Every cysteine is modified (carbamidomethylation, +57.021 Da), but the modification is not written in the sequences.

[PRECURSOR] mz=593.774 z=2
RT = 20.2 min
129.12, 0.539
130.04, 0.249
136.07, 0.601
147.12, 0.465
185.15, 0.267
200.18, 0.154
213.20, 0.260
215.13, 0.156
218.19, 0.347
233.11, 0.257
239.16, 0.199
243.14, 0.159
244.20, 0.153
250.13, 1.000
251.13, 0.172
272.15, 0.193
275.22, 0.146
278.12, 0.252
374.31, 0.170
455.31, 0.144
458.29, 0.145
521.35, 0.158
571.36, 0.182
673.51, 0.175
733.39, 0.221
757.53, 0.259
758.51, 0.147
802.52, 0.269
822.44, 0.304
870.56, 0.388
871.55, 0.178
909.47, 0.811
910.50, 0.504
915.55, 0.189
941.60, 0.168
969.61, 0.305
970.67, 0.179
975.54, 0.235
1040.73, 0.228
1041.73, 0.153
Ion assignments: 147.12 -> y1 +K; 374.31 -> y3 +NI; 521.35 -> y4 +F; 822.44 -> y7 +DDA; 909.47 -> y8 +S; 455.31 -> y8^2; 278.12 -> b2 +NY; 129.12 -> y1-H2O; 243.14 -> y2-NH3; 250.13 -> a2; 136.07 -> imm. Y; 910.50 -> y8+i
Top candidate: NYSDDAFNIK (near certain, 99%)
Chemical formula: C52H75N13O19
Theoretical neutral mass: 1185.5302 Da
Intensity explained: 46%
Protein: Uncharacterized protein (Nmar_1451, A9A3T5)
Residues: 11-20
Organism: Nitrosopumilus maritimus
Residues whose order the peaks leave open: N1-Y2, D4-A6, N8-I9

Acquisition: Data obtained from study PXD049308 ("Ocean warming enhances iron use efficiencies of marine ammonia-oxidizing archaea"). The sample is from Nitrosopumilus maritimus SCM1. Experimental condition: strain: SCM1; material: whole cells; medium: trace metal clean medium with 1 mM ammonia. Enzyme used for proteolysis: trypsin. The measurements were made on Orbitrap Fusion. Expect fragment mass errors of up to 0.5 m/z.